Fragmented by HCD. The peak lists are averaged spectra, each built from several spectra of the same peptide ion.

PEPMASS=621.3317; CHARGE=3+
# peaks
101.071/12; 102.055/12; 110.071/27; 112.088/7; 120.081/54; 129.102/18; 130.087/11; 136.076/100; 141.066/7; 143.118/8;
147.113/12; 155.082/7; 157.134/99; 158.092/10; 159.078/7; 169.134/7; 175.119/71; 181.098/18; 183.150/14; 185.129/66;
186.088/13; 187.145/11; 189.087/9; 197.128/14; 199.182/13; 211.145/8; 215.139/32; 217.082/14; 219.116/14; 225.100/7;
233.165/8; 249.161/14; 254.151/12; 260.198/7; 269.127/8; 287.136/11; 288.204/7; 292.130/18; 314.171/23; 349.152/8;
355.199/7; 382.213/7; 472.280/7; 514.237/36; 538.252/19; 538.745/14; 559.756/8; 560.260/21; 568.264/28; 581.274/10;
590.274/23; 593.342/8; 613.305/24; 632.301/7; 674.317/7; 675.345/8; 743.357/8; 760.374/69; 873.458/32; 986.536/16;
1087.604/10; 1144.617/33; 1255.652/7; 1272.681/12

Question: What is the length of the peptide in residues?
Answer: Residues: 16.

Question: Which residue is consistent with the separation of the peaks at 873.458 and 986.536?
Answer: The distance between the peaks is 113.078, which fits the residue mass of leucine or isoleucine (L/I), 113.084.

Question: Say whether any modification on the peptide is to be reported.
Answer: No.

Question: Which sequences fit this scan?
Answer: ALELYQGTLIFVSHDR
Certainty: secure
Lower-ranked matches: none in contention

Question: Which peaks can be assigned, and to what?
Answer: {"101.071": "imm(Q)", "102.055": "imm(E)", "110.071": "imm(H)", "112.088": "imm(R-17)", "120.081": "imm(F)", "136.076": "imm(Y)", "141.066": "internal GT-18", "157.134": "a2", "158.092": "y1-17", "159.078": "internal GT", "175.119": "y1", "185.129": "b2", "186.088": "internal QG", "187.145": "internal TL-28", "197.128": "internal TL-18", "215.139": "internal TL", "225.100": "internal SH", "269.127": "internal QGT-18", "287.136": "internal QGT", "292.130": "internal YQ", "314.171": "b3", "349.152": "internal YQG", "514.237": "y4", "613.305": "y5", "760.374": "y6", "873.458": "y7", "986.536": "y8", "1144.617": "y10", "1255.652": "y11-17", "1272.681": "y11"}

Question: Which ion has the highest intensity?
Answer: The ion at m/z 136.076 is imm(Y), corresponding to the immonium ion of tyrosine.

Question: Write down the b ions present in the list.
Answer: b2 and b3.